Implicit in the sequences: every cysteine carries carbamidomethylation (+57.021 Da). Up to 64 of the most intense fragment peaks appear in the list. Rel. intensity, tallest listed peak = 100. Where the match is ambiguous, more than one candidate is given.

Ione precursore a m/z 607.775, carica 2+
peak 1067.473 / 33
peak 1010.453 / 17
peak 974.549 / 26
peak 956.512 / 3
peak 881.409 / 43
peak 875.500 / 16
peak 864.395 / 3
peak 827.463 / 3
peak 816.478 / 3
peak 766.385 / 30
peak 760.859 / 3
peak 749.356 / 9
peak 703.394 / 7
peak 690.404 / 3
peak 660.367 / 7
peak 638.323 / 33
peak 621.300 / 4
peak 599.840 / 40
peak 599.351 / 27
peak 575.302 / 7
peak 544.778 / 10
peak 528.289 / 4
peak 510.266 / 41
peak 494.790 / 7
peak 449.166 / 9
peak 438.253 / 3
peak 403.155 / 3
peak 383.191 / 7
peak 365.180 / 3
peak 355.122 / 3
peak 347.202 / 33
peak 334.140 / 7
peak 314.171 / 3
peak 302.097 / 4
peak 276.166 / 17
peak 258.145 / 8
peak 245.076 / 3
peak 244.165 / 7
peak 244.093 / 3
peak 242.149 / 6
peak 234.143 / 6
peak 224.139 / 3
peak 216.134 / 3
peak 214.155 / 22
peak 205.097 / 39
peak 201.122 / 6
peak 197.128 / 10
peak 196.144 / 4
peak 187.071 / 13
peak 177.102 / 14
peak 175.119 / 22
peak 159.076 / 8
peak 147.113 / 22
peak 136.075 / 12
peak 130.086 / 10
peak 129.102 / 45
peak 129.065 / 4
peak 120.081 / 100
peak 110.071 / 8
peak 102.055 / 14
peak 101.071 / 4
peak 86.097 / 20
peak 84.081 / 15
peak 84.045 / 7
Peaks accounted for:
175.119	y1 +R
276.166	y2 +T
347.202	y3 +A
510.266	y4 +Y
638.323	y5 +Q
766.385	y6 +Q
881.409	y7 +D
1010.453	y8 +E
1067.473	y9 +G
205.097	b2 +FG
334.140	b3 +E
449.166	b4 +D
621.300	y5-NH3
749.356	y6-NH3
177.102	a2
159.076	int. GE-CO
187.071	int. GE
244.093	int. DQ
245.076	int. ED
302.097	int. GED
84.045	Imm-E-H2O
101.071	Imm-Q
102.055	Imm-E
120.081	Imm-F
136.075	Imm-Y
Candidates, best first:
  FGEDQQYATR	0.99
Chemical formula: C52H75N15O19 | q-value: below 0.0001

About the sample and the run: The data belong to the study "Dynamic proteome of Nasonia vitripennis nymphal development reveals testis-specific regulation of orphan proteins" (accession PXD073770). In terms of species, the sample is from Nasonia vitripennis. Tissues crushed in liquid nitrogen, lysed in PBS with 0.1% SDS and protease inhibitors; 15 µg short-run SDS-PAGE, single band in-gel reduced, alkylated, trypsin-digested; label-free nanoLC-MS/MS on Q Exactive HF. The protein sample was treated with trypsin for digestion. The mass spectrometer used for acquisition was Q Exactive HF.